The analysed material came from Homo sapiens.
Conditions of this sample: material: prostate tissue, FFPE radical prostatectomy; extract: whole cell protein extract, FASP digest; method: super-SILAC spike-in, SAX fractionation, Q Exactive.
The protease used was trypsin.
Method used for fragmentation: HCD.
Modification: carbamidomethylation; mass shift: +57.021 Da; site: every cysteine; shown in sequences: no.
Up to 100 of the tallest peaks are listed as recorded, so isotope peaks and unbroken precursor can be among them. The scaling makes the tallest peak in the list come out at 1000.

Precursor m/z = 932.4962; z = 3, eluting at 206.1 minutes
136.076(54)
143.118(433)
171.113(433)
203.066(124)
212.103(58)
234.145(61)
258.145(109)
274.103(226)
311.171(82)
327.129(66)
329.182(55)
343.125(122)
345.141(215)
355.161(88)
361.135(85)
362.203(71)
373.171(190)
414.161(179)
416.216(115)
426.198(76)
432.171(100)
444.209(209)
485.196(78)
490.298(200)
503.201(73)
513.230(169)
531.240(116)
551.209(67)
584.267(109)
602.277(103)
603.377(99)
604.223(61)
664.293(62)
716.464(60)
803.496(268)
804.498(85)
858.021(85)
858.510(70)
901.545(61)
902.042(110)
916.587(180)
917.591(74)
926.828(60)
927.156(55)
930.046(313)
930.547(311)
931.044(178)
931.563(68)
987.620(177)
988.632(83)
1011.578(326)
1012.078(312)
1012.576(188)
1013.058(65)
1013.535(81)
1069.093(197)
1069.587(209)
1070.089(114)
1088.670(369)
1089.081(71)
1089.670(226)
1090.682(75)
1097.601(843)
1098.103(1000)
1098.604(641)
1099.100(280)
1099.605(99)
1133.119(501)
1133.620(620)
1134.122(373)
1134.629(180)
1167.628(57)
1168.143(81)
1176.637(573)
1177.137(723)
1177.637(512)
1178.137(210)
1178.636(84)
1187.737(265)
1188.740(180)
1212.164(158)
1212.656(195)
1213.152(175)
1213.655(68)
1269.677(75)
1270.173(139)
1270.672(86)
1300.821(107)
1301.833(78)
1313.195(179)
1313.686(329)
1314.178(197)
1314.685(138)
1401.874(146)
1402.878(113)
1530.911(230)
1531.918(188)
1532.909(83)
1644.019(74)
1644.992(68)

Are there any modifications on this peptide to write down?
Modifications to report: none.

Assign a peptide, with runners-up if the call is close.
AVSDASAGDYGSAIETLVTAISLIKQSK
Match probability: 99%

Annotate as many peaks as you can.
y21++ isotope	1098.103
y21++	1097.601
y23++ isotope	1177.137
y21++ 2nd isotope	1098.604
y22++ isotope	1133.620
y23++	1176.637
y23++ 2nd isotope	1177.637
y22++	1133.119
b2	171.113
a2	143.118
y22++ 2nd isotope	1134.122
y10	1088.670
y26++ isotope	1313.686
y19++	1011.578
y18++	930.046
y19++ isotope	1012.078
y18++ isotope	930.547
y21++ 3rd isotope	1099.100
y7	803.496
y11	1187.737
y14	1530.911
internal SDA	274.103
y10 isotope	1089.670
internal DASA	345.141
y23++ 3rd isotope	1178.137
b5	444.209
y20++ isotope	1069.587
y4	490.298
y20++	1069.093
y26++ 2nd isotope	1314.178
y24++ isotope	1212.656
b4	373.171
y14 isotope	1531.918
y19++ 2nd isotope	1012.576
y8	916.587
y22++ 3rd isotope	1134.629
y11 isotope	1188.740
y26++	1313.195
y18++ 2nd isotope	931.044
y9	987.620
y24++ 2nd isotope	1213.152
b6-H2O	513.230
y24++	1212.164
y13	1401.874
y25++ isotope	1270.173
y26++ 3rd isotope	1314.685
internal SD	203.066
b6	531.240
a5	416.216
y20++ 2nd isotope	1070.089
y13 isotope	1402.878
y17++ isotope	902.042
b3	258.145
b7-H2O	584.267
y12	1300.821
b7	602.277
y5	603.377
b4-H2O	355.161
y25++ 2nd isotope	1270.672
internal SDAS	361.135
y16++	858.021
y7 isotope	804.498
y14 2nd isotope	1532.909
y12 isotope	1301.833
b5-H2O	426.198
y10 2nd isotope	1090.682
y25++	1269.677
y8 isotope	917.591
y21-NH3++	1089.081
y3	362.203
y24++ 3rd isotope	1213.655
y2	234.145
y17++	901.545
y6	716.464
y23-H2O++	1167.628
internal GSAI	329.182
imm. Y	136.076